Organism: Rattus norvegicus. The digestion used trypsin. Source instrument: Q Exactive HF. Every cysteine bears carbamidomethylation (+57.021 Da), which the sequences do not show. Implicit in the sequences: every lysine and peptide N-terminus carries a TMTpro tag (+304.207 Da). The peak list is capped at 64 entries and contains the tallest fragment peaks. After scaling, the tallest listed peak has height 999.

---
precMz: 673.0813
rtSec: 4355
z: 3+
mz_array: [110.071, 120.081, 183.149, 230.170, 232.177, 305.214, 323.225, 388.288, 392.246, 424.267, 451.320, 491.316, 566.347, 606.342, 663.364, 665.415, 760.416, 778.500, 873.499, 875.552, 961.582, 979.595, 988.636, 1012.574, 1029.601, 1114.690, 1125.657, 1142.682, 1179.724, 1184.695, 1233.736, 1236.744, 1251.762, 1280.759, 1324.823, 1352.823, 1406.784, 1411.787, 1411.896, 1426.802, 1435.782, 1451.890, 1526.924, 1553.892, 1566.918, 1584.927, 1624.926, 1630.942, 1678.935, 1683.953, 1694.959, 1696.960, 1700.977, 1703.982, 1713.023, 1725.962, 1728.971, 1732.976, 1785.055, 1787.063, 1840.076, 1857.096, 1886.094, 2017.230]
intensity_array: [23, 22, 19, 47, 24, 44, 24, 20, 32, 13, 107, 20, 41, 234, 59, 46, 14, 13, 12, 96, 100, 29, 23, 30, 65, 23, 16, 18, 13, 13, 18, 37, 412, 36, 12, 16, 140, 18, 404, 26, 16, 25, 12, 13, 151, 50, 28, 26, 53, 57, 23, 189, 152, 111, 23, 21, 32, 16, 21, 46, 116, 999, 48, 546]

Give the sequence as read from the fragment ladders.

Precursor: m/z 673.0813; charge: 3+; neutral mass: 2016.222 Da.

The y-ion series, read from the C-terminus, with a start of 19.018 (water plus a proton):
y1 451.320: +432.302 = K(+304.21)
y2 566.347: +115.027 = D
y3 665.415: +99.068 = V
y4 778.500: +113.085 = L/I
y5 875.552: +97.052 = P
y6 988.636: +113.084 = L/I
y(n) 1411.896: +423.260 = unidentified residues
y(n) 1526.924: +115.028 = D
From the last y ion to the whole peptide (MH+): 490.31 = perhaps W, or S + V, after taking off the terminal +304.21 (order unknown)

For the b series, read from the N-terminus and start from a proton (1.007):
b1 392.246: +391.239 = S with the terminal +304.21
b2 491.316: +99.070 = V
b3 606.342: +115.026 = D
b4 663.364: +57.022 = G
b5 760.416: +97.052 = P
b6 873.499: +113.083 = L/I
b7 1029.601: +156.102 = R
b8 1142.682: +113.081 = L/I
b10 1352.823: +210.141 = perhaps L/I + P (order unknown)
b11 1451.890: +99.067 = V
b12 1566.918: +115.028 = D
Beyond the last b ion, up to the whole peptide (MH+, less water): 432.30 = K(+304.21)

The peptide SVDGPIRLPIVDK is the match, with a theoretical mass of 2016.223 Da. Caveat: nothing in these steps tells L from I.

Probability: 99%
Fragment annotation: 451.320 [y1]; 566.347 [y2]; 665.415 [y3]; 778.500 [y4]; 875.552 [y5]; 988.636 [y6]; 1411.896 [y10]; 1526.924 [y11]; 392.246 [b1]; 491.316 [b2]; 606.342 [b3]; 663.364 [b4]; 760.416 [b5]; 873.499 [b6]; 1029.601 [b7]; 1142.682 [b8]; 1352.823 [b10]; 1451.890 [b11]; 1566.918 [b12]; 1012.574 [b7-NH3]; 1125.657 [b8-NH3]; 1114.690 [a8]; 1324.823 [a10]; 2017.230 [prec]; 424.267 [GPIR internal]; 305.214 [intact tag]